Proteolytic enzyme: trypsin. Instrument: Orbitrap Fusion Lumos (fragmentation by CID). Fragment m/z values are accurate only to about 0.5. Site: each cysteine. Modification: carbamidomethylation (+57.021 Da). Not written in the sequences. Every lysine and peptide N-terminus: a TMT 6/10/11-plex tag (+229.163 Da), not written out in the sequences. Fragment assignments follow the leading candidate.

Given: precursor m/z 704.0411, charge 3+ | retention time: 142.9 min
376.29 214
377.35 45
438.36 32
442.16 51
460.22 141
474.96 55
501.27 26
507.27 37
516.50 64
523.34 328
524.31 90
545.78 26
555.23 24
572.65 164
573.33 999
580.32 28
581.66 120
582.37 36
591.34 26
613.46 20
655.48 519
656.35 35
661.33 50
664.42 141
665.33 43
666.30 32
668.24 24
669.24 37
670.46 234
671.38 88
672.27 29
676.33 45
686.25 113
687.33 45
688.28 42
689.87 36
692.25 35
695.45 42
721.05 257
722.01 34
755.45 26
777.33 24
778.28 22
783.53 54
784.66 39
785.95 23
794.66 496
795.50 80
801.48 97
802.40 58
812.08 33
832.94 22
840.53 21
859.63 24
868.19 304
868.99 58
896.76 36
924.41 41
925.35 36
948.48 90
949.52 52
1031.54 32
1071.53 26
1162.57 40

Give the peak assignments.
376.29 y1; 377.35 y1 isotope; 501.27 b3; 523.34 y2; 524.31 y2 isotope; 581.66 b9^2+; 655.48 b10^2+; 664.42 b4; 665.33 b4 isotope; 670.46 y3; 671.38 y3 isotope; 721.05 b11^2+; 794.66 b12^2+; 801.48 y4; 802.40 y4 isotope; 868.19 b13^2+; 948.48 y5; 949.52 y5 isotope; 1031.54 b8-H2O; 1162.57 b9

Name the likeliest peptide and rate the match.
EAAYPNSSLFMFFK
Est. probability: 0.99